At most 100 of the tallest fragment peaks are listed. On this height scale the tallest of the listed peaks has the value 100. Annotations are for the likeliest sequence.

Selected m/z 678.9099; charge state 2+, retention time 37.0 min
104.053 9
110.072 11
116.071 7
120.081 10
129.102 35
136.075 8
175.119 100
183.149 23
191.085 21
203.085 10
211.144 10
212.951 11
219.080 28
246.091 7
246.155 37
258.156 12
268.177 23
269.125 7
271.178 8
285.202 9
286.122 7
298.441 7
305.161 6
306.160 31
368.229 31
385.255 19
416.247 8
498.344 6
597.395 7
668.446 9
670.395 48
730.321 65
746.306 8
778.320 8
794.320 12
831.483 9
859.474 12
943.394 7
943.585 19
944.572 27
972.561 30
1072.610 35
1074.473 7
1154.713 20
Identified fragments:
imm F 120.08
y1 175.12
internal LP-CO 183.15
internal LP 211.14
b2-NH3 268.18
y2-NH3 271.18
b2 285.20
y3-NH3 368.23
y3 385.26
y4 498.34
y6 668.45
p-NH3²⁺ 670.40
a7 831.48
b7 859.47
y8 943.59
a8 944.57
b8 972.56
y9 1072.61
Peptide matches:
#1 KREFQAVLPIR [0.99]
Mods: none; Elemental formula: C62H105N19O15; Theoretical neutral mass: 1355.8038 Da; Bond coverage: 6 of 10; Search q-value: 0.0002; Precursor neutral mass: 1355.805 Da; Stretches of unproven order: K1-R2, F4-Q5, A6-V7, P9-I10

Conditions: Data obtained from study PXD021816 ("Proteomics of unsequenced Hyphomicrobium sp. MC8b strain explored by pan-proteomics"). The sample analysed here came from Hyphomicrobium sp. MC8b. Digestion was done with trypsin. The instrument in this experiment was Q Exactive HF.